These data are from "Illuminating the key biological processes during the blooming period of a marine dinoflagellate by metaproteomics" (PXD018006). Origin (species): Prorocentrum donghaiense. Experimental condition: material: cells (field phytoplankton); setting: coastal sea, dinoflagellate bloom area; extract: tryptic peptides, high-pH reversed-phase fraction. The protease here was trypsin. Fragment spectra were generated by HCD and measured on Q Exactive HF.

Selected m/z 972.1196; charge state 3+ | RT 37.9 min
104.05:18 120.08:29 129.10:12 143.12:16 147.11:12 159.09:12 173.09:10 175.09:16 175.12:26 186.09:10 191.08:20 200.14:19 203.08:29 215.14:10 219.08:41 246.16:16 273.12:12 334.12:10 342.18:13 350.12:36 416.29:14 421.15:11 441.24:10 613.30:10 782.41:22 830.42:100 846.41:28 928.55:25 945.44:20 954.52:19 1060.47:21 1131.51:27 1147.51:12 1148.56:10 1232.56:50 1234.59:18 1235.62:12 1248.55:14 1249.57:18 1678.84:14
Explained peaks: 175.12 -> y1, 246.16 -> y2, 830.42 -> y7, 945.44 -> y8, 1060.47 -> y9, 1131.51 -> y10, 1232.56 -> y11, 219.08 -> b2, 191.08 -> a2, 173.09 -> int TA, 186.09 -> int GQ, 215.14 -> int IT, 273.12 -> int SAN, 104.05 -> imm M, 120.08 -> imm F
Likeliest peptide: M(ox)AM(ox)AETGQGKLFSANITADDPNEMIAR 90%
PTMs: oxidation on M1 and oxidation on M3
Chemical formula: C120H196N34O44S3
Calculated monoisotopic mass: 2913.3307 Da
Precursor mass error: +2.2 ppm
Bond coverage: 8 of 26
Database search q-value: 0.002
Protein match: ribulose-bisphosphate carboxylase (rbcL, U3NHZ5)
Position in protein: 261-287
Measured neutral mass: 2913.337 Da